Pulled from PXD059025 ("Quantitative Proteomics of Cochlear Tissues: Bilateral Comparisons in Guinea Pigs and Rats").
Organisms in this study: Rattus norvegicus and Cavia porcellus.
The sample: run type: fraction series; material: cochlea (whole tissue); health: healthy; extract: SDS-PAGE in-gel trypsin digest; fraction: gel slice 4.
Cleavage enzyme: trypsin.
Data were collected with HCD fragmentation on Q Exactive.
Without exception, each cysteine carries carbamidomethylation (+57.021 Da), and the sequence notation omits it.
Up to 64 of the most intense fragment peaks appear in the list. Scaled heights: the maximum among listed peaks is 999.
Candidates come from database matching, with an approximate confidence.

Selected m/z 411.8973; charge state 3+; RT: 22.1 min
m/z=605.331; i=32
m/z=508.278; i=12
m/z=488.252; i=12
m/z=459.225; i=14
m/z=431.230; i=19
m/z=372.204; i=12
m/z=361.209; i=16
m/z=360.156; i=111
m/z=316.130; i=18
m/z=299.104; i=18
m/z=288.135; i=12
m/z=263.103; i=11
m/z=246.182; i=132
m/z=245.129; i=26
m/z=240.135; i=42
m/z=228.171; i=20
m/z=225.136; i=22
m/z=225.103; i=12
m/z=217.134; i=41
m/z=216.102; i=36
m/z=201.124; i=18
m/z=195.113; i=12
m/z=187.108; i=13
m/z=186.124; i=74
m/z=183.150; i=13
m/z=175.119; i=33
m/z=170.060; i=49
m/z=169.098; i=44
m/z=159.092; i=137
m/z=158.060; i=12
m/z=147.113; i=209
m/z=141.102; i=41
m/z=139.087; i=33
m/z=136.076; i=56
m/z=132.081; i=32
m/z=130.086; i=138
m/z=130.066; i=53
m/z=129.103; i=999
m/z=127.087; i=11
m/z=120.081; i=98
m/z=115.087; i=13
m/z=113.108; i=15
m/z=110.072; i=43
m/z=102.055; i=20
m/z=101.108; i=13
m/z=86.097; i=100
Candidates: {"GKWEKPFDVK": "very high"}
Mods: none; Formula: C59H88N14O15; Monoisotopic mass: 1232.6554 Da; Bonds covered: 7 of 9; Order taken from the database: G1-K2, E4-K5
Ion assignments:
129.103  y1-H2O
147.113  y1
130.086  y1-NH3
159.092  imm(W)
246.182  y2
360.156  internal PFD
120.081  imm(F)
186.124  b2
169.098  b2-NH3
605.331  y5
228.171  y2-H2O
102.055  imm(E)
361.209  y3
459.225  internal PFDV
101.108  imm(K)
488.252  internal KPFD
372.204  b3
508.278  y4